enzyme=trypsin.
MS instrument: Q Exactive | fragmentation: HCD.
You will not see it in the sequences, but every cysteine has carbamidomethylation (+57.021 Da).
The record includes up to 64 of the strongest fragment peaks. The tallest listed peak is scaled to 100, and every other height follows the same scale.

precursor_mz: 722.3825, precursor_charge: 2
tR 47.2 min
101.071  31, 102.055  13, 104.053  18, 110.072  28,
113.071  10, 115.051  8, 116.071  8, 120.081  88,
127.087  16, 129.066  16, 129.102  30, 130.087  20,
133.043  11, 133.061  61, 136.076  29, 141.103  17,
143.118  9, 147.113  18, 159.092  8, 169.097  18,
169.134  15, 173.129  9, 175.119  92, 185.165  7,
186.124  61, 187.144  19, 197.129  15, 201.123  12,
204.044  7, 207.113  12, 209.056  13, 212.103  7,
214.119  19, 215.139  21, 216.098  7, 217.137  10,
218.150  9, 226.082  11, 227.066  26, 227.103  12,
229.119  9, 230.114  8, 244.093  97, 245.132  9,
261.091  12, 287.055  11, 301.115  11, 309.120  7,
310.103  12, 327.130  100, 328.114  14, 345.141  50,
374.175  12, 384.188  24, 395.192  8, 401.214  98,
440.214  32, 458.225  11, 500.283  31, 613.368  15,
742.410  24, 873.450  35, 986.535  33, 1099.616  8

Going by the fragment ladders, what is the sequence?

For precursor m/z 722.3825 and charge 2+: neutral mass 1442.750 Da.

Beginning at water plus a proton (19.018), read the y ions from the C-terminus:
y1 175.119: +156.101 = R
y3 401.214: +226.095 = possibly E + P (order not shown)
y4 500.283: +99.069 = V
y5 613.368: +113.085 = L/I
y6 742.410: +129.042 = E
y7 873.450: +131.040 = M
y8 986.535: +113.085 = L/I
y9 1099.616: +113.081 = L/I
Remainder from the last y ion to MH+: 344.14 = a gap (residues unknown)

Beginning at a proton (1.007), read the b ions from the N-terminus:
b2 244.093: +243.086 = possibly D + Q, or E + N, or G + W (order not shown)
b3 345.141: +101.048 = T
b4 458.225: +113.084 = L/I

That gives [gap 243.086]TLLMELV[gap 226.095]R; these steps do not settle the rest. L is written for L/I.

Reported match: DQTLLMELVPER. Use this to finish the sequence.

243.086: DQ, 243.086 by calculation
226.095: PE, 226.095 by calculation
The peptide's calculated mass is 1442.744 Da.

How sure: 99%
Annotated peaks:
y1: 175.12
y3: 401.21
y4: 500.28
y5: 613.37
y6: 742.41
y7: 873.45
y8: 986.54
y9: 1099.62
b2: 244.09
b3: 345.14
b4: 458.23
y3-NH3: 384.19
b2-H2O: 226.08
b2-NH3: 227.07
b3-H2O: 327.13
b3-NH3: 328.11
b4-H2O: 440.21
a2: 216.10
VP-CO internal: 169.13
TL-CO internal: 187.14
VP internal: 197.13
QT-H2O internal: 212.10
TL internal: 215.14
LM-CO internal: 217.14
PE internal: 227.10
QT internal: 230.11
LM internal: 245.13
ME internal: 261.09
LME internal: 374.18
Q immonium: 101.07
E immonium: 102.06
M immonium: 104.05